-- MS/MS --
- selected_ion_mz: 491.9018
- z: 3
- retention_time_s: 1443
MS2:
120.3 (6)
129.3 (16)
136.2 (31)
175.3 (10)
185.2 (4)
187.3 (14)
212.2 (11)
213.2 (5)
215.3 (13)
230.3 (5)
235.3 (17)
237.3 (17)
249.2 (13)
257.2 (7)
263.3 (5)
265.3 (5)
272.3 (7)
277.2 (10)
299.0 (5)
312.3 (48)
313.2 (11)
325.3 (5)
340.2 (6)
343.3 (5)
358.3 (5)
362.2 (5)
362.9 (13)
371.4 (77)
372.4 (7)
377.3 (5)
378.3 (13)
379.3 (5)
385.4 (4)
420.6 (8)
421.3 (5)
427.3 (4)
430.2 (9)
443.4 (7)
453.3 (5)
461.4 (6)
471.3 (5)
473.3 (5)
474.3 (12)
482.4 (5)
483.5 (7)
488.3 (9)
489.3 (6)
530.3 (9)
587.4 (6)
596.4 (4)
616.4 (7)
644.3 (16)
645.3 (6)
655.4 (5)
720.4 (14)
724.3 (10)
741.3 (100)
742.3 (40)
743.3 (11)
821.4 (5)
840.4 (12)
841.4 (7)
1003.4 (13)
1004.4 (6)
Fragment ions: 175.3 [y1 +R] | 312.3 [y2 +H] | 427.3 [y3 +D] | 530.3 [y4 +C] | 644.3 [y5 +N] | 741.3 [y6 +P] | 371.4 [y6++] | 840.4 [y7 +V] | 1003.4 [y8 +Y] | 257.2 [b3 +GAQ] | 471.3 [b5 +TL] | 724.3 [y6-NH3] | 340.2 [b4-H2O] | 453.3 [b5-H2O] | 616.4 [b6-H2O] | 129.3 [b2 or b3++] | 136.2 [imm Y] | 645.3 [y5 M+1] | 742.3 [y6 M+1] | 841.4 [y7 M+1] | 1004.4 [y8 M+1]
Proposed peptide: GAQTLYVPNCDHR (secure, 99%)
Modifications: none | Monoisotopic mass: 1472.6830 Da | Mass error: +0.4 ppm | Cleavages seen: 9 of 12 | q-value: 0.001

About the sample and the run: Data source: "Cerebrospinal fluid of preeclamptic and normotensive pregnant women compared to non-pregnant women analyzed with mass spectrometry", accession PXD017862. Origin (species): Homo sapiens. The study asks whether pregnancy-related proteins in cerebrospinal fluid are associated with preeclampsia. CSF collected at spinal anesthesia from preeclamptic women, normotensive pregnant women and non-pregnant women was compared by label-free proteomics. The sample: material: cerebrospinal fluid. enzyme=trypsin. The instrument was Orbitrap Fusion Lumos, and the fragmentation method was HCD. Fragment m/z values are accurate only to about 0.5.